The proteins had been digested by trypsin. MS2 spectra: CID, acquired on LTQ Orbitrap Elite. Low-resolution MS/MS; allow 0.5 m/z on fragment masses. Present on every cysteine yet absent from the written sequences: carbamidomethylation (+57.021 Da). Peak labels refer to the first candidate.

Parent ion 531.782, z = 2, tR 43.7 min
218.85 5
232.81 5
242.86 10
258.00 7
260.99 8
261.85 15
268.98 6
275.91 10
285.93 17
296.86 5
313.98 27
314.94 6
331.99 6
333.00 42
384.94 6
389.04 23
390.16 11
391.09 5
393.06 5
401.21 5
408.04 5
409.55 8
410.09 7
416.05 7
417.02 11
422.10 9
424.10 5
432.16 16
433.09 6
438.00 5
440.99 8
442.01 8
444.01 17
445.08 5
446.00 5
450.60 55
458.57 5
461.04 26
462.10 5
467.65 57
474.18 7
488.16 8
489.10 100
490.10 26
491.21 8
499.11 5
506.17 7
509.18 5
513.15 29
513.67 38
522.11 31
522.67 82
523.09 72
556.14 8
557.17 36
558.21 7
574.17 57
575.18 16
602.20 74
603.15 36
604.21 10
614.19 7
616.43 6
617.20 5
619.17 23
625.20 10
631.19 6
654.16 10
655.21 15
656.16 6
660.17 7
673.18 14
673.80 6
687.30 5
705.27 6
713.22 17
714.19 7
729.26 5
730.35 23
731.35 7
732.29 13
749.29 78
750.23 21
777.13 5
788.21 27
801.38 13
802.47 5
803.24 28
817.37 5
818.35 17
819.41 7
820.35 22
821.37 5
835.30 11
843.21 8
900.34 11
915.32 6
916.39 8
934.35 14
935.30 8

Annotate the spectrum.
[(333.00, "y3"), (432.16, "y4"), (489.10, "y5"), (602.20, "y6"), (749.29, "y7"), (820.35, "y8"), (934.35, "y9"), (467.65, "y9^2"), (242.86, "b3"), (313.98, "b4"), (461.04, "b5"), (574.17, "b6"), (631.19, "b7"), (730.35, "b8"), (801.38, "b9"), (732.29, "y7-NH3"), (444.01, "b5-NH3"), (556.14, "b6-H2O"), (557.17, "b6-NH3"), (614.19, "b7-NH3"), (713.22, "b8-NH3"), (285.93, "a4"), (916.39, "b10 or y9-H2O"), (522.67, "precursor-H2O^2"), (445.08, "b5-NH3 iso1"), (462.10, "b5 iso1"), (490.10, "y5 iso1"), (558.21, "b6-NH3 iso1"), (575.18, "b6 iso1"), (603.15, "y6 iso1"), (714.19, "b8-NH3 iso1"), (750.23, "y7 iso1"), (802.47, "b9 iso1"), (821.37, "y8 iso1"), (935.30, "y9 iso1")]

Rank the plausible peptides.
GANAFLGVADK (prob. 99%)

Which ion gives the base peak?
m/z 489.10 is assigned as y5, that is, the last 5 residues (GVADK), charge 1+.

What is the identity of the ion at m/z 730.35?
m/z 730.35 is labelled b8, which refers to the first 8 residues (GANAFLGV), charge 1+.

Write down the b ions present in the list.
b3, b4, b5, b6, b7, b8 and b9.

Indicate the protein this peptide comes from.
BMP family ABC transporter substrate-binding protein (A4U53_15435, A0A179BXS3, Rhizobium leguminosarum), residues 281 to 291; the same sequence is also encoded elsewhere (other genes: 18).